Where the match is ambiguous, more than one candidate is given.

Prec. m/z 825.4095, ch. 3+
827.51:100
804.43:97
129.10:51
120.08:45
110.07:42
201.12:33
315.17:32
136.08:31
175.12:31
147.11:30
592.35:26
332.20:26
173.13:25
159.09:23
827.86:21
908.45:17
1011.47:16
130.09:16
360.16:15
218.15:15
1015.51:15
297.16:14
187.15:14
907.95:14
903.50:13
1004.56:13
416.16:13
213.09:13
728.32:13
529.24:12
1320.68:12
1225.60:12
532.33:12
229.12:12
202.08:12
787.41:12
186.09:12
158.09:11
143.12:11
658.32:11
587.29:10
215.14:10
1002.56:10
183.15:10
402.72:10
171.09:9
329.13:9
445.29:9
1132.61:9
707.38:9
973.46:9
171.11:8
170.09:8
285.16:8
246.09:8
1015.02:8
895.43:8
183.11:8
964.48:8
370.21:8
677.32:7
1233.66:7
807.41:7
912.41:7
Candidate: ISNMTIWGNHSTTQVPDFLNAK (confident, 99%)
Molecular formula: C109H168N30O34S
Calculated monoisotopic mass: 2473.2060 Da
Stretches of unproven order: I1-S2, W7-H10, T13-Q14, F18-L19
Matched peaks: 147.11 = y1; 218.15 = y2; 332.20 = y3; 592.35 = y5; 707.38 = y6; 804.43 = y7; 402.72 = y7 2+; 903.50 = y8; 1132.61 = y10; 1233.66 = y11; 1320.68 = y12; 907.95 = y16 2+; 964.48 = y17 2+; 1015.02 = y18 2+; 201.12 = b2; 315.17 = b3; 129.10 = y1-H2O; 130.09 = y1-NH3; 787.41 = y7-NH3; 183.11 = b2-H2O; 297.16 = b3-H2O; 529.24 = b5-H2O; 173.13 = a2; 158.09 = internal NA-CO; 186.09 = internal NA; 187.15 = internal TI-CO; 202.08 = internal SN; 213.09 = internal PD; 215.14 = internal TI; 246.09 = internal NM; 360.16 = internal PDF; 587.29 = internal PDFLN; 658.32 = internal PDFLNA; 110.07 = immonium H; 120.08 = immonium F; 159.09 = immonium W; 908.45 = y16 2+ 13C; 1015.51 = y18 2+ 13C

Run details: The digest was prepared with trypsin. Fragmentation was carried out by HCD.